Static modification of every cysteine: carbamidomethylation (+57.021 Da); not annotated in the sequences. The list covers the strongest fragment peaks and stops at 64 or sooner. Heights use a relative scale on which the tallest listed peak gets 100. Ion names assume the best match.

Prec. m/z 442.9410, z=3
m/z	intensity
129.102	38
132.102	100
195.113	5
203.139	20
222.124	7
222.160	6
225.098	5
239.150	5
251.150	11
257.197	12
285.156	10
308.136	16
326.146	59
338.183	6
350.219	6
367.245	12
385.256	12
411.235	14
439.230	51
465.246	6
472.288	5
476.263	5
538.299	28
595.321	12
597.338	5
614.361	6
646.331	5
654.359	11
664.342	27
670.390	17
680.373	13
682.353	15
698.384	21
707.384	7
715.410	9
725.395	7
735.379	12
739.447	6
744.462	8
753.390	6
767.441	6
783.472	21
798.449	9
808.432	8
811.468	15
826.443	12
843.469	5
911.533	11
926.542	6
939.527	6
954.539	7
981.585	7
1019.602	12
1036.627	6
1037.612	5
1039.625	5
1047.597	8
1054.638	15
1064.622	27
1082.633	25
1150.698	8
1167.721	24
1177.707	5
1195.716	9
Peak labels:
| m/z | ion |
|---|---|
| 132.102 | y1 +L |
| 744.462 | y6 |
| 257.197 | b2 +KK |
| 129.102 | b2++ |
| 385.256 | b3 +Q |
| 981.585 | b8 |
| 1082.633 | b9 +T |
| 1195.716 | b10 +L |
| 367.245 | b3-H2O |
| 1064.622 | b9-H2O |
| 1177.707 | b10-H2O |
| 1054.638 | a9 |
| 1167.721 | a10 |
| 597.338 | PTLRE internal |
| 698.384 | PTLRET internal |
Top hit: KKQPTLRETLL (high)
Mods: none
Molecular formula: C59H107N17O17
Theoretical neutral mass: 1325.8031 Da
Precursor mass error: -1.4 ppm
Matched intensity: 36%
Protein: Aspartic protease 4 (asp-4, Q21966)
Location: 33-43
Organism: Caenorhabditis elegans

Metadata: The sample under study is from Caenorhabditis elegans. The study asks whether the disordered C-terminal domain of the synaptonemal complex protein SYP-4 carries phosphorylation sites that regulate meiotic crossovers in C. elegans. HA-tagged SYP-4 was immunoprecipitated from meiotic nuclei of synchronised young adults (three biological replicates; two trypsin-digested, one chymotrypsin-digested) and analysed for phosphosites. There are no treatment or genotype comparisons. Experimental condition: strain: syp-4::ha(ie29); gfp::cosa-1(meIs8); genotype: HA-tagged SYP-4, GFP-tagged COSA-1; material: meiotic nuclei from germline; time: young adult (48 hours after L1); medium: peptone-enriched nematode growth medium with E. coli OP50; treatment: bait: anti-HA antibody (SYP-4::HA); extract: anti-HA immunoprecipitation, in-gel digestion. Proteins were proteolysed with chymotrypsin.